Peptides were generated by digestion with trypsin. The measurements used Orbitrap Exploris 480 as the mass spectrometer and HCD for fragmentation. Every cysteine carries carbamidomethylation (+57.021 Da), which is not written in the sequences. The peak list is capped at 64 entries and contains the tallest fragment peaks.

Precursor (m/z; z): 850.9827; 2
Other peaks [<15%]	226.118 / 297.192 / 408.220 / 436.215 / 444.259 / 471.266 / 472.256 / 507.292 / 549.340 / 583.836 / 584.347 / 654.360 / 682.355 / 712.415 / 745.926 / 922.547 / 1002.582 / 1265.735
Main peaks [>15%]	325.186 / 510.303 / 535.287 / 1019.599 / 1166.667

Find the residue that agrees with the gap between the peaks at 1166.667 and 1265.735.
The gap amounts to 99.068; the matching residue is valine (V) at residue mass 99.068.

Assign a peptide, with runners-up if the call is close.
[-17.0265]-QVPQVFPPLQIPQAR
Match confidence: 99%

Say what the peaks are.
- 1019.599: y9
- 510.303: y9++
- 535.287: b5
- 1166.667: y10
- 325.186: internal VPQ
- 226.118: internal PQ
- 471.266: y4
- 436.215: b4
- 472.256: internal PQVF
- 745.926: y13++
- 507.292: a5
- 922.547: y8
- 682.355: b6
- 549.340: internal PPLQI
- 1265.735: y11
- 584.347: y5
- 583.836: y10++
- 712.415: y6
- 408.220: a4
- 654.360: a6